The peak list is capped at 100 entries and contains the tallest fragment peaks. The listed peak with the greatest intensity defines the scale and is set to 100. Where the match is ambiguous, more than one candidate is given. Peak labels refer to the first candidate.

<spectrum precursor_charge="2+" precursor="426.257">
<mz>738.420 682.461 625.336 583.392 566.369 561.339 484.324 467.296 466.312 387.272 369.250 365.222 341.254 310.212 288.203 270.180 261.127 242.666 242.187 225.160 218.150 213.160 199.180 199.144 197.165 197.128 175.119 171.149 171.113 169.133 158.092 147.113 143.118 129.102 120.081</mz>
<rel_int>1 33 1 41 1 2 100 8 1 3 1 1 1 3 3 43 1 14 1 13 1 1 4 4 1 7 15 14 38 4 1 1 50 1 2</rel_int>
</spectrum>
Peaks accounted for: 147.113 y1 +K, 218.150 y2 +A, 365.222 y3 +F, 625.336 y5 +M[Oxidation]L, 738.420 y6 +L, 129.102 y1-H2O, 561.339 y5-CH4SO, 310.212 b3-CH4SO, 199.180 a2, 120.081 imm F
Likeliest peptide: LLM[Oxidation]LFAK
Est. probability: 90%
Mods: oxidation on M3
Calculated mass: 850.4986 Da
Explained intensity: 4%
Bonds covered: 5 of 6
Precursor neutral mass: 850.499 Da

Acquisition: Proteins were proteolysed with trypsin. MS/MS acquired on Orbitrap Fusion. Processing: isotope clusters collapsed and converted to charge 1; other peaks left as measured.